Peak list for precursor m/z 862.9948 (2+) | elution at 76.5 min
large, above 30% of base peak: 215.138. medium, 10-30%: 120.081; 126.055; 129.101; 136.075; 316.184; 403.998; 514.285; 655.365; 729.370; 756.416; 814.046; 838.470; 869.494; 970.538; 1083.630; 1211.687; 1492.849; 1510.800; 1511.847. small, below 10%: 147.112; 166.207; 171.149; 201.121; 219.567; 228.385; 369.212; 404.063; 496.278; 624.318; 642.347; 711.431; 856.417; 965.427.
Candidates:
* VVDSLQLTGTKPVATPV (probable)
Monoisotopic mass: 1723.9720 Da
Precursor error: +1.8 ppm
Matched intensity: 58%
Backbone bonds with an ion: 7 of 16
Neutral mass: 1723.975 Da
Residues the ladder does not order: V1-L5, G9-T10, K11-A14, P16-V17
Matched peaks:
a2: 171.149
SL internal: 201.121
y2: 215.138
y3: 316.184
y4-18: 369.212
b5-18: 496.278
b5: 514.285
b6-18: 624.318
b6: 642.347
y7: 711.431
b8-18: 838.470
y9: 869.494
y10: 970.538
y11: 1083.630
y12: 1211.687
b15-18: 1492.849

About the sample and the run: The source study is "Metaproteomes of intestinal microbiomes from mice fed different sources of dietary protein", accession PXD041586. Recorded for this sample: strain: C57BL/6J; material: feces; treatment: 20% casein protein diet. The protein sample was treated with trypsin for digestion. Run on Q Exactive HF, fragmented with HCD.